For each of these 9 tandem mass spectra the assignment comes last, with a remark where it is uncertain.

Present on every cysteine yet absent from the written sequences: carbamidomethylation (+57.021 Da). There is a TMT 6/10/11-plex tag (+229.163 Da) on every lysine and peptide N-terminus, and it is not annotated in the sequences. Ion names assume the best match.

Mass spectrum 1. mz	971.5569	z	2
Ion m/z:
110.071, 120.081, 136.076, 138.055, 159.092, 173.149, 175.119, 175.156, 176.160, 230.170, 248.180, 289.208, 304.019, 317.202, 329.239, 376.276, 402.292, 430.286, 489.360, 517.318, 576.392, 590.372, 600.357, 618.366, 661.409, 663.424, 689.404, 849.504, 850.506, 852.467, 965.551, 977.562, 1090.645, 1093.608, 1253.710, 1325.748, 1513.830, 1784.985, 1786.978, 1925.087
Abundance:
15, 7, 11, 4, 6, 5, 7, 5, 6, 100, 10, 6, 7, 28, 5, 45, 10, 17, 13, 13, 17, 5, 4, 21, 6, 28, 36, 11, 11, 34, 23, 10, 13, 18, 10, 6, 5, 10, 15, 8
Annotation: 230.17 cleaved tag | 376.28 y1 | 689.40 b5 | 852.47 b6 | 317.20 b1 | 663.42 y4 | 965.55 b7 | 618.37 b4 | 1093.61 b8 | 430.29 b2 | 576.39 y3 | 489.36 y2 | 1090.65 y7 | 517.32 b3 | 850.51 y5 13C | 849.50 y5 | 136.08 immonium Y | 402.29 a2 | 977.56 y6 | 1253.71 y8 | 289.21 a1 | 159.09 immonium W | 661.41 a5 | 590.37 a4 | 600.36 b4-H2O
What it could be:
1. SISTAYLQWSSLK - 0.99
Matched intensity: 81%; Measured neutral mass: 1941.099 Da

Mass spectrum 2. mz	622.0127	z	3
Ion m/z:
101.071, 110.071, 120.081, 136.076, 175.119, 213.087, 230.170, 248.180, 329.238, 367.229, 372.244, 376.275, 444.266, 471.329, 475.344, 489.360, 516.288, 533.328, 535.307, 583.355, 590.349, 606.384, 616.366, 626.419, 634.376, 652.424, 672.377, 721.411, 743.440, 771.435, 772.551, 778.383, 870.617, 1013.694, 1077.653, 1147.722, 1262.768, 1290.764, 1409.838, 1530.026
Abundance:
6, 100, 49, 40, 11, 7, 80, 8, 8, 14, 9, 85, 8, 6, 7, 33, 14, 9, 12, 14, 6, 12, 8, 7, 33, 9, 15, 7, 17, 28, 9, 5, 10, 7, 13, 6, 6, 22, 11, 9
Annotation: 110.07 immonium H | 376.28 y1 | 230.17 cleaved tag | 120.08 immonium F | 634.38 b4 | 771.44 b5 | 743.44 a5 | 606.38 y3 | 533.33 b3 | 329.24 b1 | 616.37 b4-H2O | 721.41 y4 | 475.34 y2 | 101.07 immonium Q
What it could be:
1. VFGTHLMQDMVK - 0.99
Matched intensity: 59%; Measured neutral mass: 1863.016 Da

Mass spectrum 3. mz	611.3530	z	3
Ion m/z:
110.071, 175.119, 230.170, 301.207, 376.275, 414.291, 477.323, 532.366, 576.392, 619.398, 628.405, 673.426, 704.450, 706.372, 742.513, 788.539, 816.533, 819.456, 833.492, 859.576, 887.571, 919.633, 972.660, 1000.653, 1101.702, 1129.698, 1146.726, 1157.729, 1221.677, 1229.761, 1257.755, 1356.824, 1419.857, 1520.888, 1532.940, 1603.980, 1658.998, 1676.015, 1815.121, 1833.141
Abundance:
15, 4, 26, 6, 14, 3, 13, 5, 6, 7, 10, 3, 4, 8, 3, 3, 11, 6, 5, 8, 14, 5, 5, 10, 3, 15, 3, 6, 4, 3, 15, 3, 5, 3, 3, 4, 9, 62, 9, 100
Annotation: 230.17 cleaved tag | 110.07 immonium H | 376.28 y1 | 706.37 b4 | 619.40 y4 | 819.46 b5 | 532.37 y3
What it could be:
1. QGYQLIGSHSGVK - 0.90
Matched intensity: 19%; Measured neutral mass: 1831.037 Da

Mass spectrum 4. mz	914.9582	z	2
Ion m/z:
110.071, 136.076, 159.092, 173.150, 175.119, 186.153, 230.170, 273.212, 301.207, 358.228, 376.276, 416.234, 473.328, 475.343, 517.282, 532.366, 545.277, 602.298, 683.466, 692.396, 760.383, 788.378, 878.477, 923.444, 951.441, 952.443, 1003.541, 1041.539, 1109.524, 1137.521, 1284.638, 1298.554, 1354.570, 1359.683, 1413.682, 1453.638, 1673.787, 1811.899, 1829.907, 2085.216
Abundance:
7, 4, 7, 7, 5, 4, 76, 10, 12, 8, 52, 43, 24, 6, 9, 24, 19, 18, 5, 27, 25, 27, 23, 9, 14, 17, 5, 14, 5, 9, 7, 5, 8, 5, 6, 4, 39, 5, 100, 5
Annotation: 230.17 cleaved tag | 376.28 y1 | 416.23 b2 | 692.40 y4 | 788.38 b5 | 760.38 a5 | 532.37 y3 | 878.48 y5 | 545.28 b3 | 602.30 b4 | 1041.54 y6 | 951.44 b6 | 301.21 b1 | 273.21 a1 | 517.28 a3 | 923.44 a6 | 1137.52 b7 | 1354.57 b9 | 1284.64 y8 | 159.09 immonium W | 475.34 y2 | 1413.68 y9 | 1109.52 a7 | 1453.64 b10 | 136.08 immonium Y
What it could be:
1. ADEGWYWCGVK - 0.99
Matched intensity: 66%; Measured neutral mass: 1827.902 Da

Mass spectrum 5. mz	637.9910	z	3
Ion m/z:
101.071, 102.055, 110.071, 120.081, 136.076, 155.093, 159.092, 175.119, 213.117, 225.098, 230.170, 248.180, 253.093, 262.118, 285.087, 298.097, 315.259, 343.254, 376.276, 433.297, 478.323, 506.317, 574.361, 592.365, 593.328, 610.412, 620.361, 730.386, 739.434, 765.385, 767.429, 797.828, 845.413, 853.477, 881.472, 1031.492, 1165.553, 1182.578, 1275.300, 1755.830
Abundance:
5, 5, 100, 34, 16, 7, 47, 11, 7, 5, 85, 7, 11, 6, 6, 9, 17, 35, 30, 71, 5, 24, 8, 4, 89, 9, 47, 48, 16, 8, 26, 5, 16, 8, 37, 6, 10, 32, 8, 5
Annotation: 110.07 immonium H | 593.33 y3 | 230.17 cleaved tag | 433.30 y2 | 730.39 y4 | 159.09 immonium W | 620.36 b3 | 881.47 b5 | 343.25 b1 | 120.08 immonium F | 1182.58 b7 | 376.28 y1 | 767.43 b4 | 506.32 b2 | 315.26 a1 | 845.41 y5 | 136.08 immonium Y | 739.43 a4 | 253.09 int. DH | 1165.55 b7-NH3 | 298.10 int. HC | 853.48 a5 | 1031.49 y6 | 262.12 int. NF | 225.10 int. DH-CO | 478.32 a2 | 592.37 a3
What it could be:
1. LYNFNWDHCGK - 0.99
Matched intensity: 90%; Measured neutral mass: 1910.951 Da

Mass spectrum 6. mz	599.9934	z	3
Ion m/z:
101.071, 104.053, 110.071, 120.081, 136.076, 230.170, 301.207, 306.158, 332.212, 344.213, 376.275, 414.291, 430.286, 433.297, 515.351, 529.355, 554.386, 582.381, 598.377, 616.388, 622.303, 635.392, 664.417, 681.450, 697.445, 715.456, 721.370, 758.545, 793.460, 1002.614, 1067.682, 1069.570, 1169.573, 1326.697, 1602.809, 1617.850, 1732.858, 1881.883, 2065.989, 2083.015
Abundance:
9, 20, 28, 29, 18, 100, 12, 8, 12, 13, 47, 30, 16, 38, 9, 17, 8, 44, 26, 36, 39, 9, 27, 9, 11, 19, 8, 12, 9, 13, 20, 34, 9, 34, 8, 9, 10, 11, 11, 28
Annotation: 230.17 cleaved tag | 376.28 y1 | 433.30 y2 | 616.39 b4 | 598.38 b4-H2O | 104.05 immonium M | 715.46 b5 | 529.36 b3 | 430.29 b2 | 697.45 b5-H2O | 635.39 y4
What it could be:
1. SIVSVMDSDTTGK - 0.99
Matched intensity: 40%; Measured neutral mass: 1796.958 Da

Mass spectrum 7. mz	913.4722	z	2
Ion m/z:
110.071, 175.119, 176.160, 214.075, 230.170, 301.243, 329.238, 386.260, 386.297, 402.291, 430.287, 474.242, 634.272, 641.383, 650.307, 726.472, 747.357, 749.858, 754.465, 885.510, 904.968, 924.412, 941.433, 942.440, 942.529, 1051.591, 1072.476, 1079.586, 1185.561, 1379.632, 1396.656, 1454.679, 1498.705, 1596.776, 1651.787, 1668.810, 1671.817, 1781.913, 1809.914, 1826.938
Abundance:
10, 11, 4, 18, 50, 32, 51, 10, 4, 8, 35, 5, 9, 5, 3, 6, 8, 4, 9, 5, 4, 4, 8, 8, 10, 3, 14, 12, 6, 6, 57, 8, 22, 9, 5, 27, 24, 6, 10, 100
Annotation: 1396.66 y12 | 329.24 b1 | 230.17 cleaved tag | 430.29 b2 | 301.24 a1 | 1072.48 y9 | 1079.59 b8 | 175.12 y1 | 942.53 b7 | 110.07 immonium H | 634.27 y5 | 754.47 b5 | 942.44 y8 13C | 747.36 y6 | 941.43 y8 | 402.29 a2 | 726.47 a5 | 1379.63 y12-NH3 | 1185.56 y10 | 641.38 b4 | 474.24 y4 | 885.51 b6 | 924.41 y8-NH3 | 650.31 y11^2 | 1051.59 a8
What it could be:
1. VTPNLMGHLCGNQR - 0.99
Matched intensity: 60%; Measured neutral mass: 1824.930 Da

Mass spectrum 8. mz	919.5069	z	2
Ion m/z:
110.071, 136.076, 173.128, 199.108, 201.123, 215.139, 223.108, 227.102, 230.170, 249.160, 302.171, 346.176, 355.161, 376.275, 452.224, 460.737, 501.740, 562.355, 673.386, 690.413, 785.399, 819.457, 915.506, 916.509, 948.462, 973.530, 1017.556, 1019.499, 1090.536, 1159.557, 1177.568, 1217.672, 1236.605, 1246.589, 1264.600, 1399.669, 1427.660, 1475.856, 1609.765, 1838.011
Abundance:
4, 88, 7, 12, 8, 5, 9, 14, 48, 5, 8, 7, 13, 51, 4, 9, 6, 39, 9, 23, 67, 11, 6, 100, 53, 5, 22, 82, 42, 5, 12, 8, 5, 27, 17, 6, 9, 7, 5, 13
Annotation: 376.28 y1 | 230.17 cleaved tag | 1838.01 precursor
What it could be:
1. GISLANWM[+15.9949]CLAK - 0.60
2. RTLSNESEESVK selected as M+1 - 0.10
Different peptides fit this precursor.
Measured neutral mass: 1836.999 Da

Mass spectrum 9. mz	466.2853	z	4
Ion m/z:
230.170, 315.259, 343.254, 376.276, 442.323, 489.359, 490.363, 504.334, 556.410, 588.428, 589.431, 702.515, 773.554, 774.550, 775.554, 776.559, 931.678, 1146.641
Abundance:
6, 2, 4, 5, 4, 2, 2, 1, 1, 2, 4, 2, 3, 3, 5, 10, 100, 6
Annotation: 1146.64 b6 | 230.17 cleaved tag | 376.28 y1 | 504.33 y2
What it could be:
1. SLKDEDVLQK - 0.90
Matched intensity: 11%; Measured neutral mass: 1861.112 Da

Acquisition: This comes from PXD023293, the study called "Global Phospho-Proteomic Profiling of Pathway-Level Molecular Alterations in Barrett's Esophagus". The sample under study is from Homo sapiens. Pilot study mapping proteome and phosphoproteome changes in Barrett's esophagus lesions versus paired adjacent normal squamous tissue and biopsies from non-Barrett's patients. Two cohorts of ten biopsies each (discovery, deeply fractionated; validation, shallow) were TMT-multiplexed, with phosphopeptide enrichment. The proteins underwent trypsin digestion. Measurements were performed with Q Exactive HF-X as the instrument. Charge deconvolution was applied to those fragments whose charge was readable.